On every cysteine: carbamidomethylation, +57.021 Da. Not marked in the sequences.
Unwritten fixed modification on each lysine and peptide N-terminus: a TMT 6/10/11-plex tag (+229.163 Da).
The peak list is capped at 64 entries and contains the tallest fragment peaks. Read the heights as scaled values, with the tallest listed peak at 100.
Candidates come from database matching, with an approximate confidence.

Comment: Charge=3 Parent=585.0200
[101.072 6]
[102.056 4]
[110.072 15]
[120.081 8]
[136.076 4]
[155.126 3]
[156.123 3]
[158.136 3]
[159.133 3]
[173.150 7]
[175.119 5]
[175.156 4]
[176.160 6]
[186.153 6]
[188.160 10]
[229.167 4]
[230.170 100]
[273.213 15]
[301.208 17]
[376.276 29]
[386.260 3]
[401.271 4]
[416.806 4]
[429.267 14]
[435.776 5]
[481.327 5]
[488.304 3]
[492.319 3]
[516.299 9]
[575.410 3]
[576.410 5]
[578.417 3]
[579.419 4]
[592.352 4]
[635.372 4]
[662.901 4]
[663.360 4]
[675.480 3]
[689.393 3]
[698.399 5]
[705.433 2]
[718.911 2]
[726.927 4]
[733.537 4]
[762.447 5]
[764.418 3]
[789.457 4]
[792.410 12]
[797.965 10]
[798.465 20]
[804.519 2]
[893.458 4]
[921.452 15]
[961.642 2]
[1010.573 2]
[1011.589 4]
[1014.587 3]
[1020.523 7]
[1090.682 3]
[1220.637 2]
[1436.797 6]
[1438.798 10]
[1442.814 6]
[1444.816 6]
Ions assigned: 376.276 = y1+; 733.537 = y2+; 416.806 = y3++; 961.642 = y4+; 481.327 = y4++; 1090.682 = y5+; 662.901 = y7++; 726.927 = y8++; 301.208 = b1+; 429.267 = b2+; 516.299 = b3+; 792.410 = b5+; 921.452 = b6+; 1020.523 = b7+; 689.393 = b8++; 273.213 = a1+; 401.271 = a2+; 488.304 = a3+; 764.418 = a5+; 893.458 = a6+; 101.072 = immonium Q; 102.056 = immonium E; 120.081 = immonium F; 230.170 = intact tag
Interpretation: AQSFEEVKK
Reliability: 99%
Close rivals: nothing close
Mods: only the fixed ones; Calculated monoisotopic mass: 1752.0390 Da; Error: -0.5 ppm; Share of listed intensity explained: 58%; Cleavages seen: 8 of 8; Residues whose order the peaks leave open: none

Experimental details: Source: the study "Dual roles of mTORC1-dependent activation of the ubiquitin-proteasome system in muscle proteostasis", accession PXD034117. Species of origin: Mus musculus. Sample conditions: material: skeletal muscle. Proteolysis was carried out with trypsin. MS used: Q Exactive HF.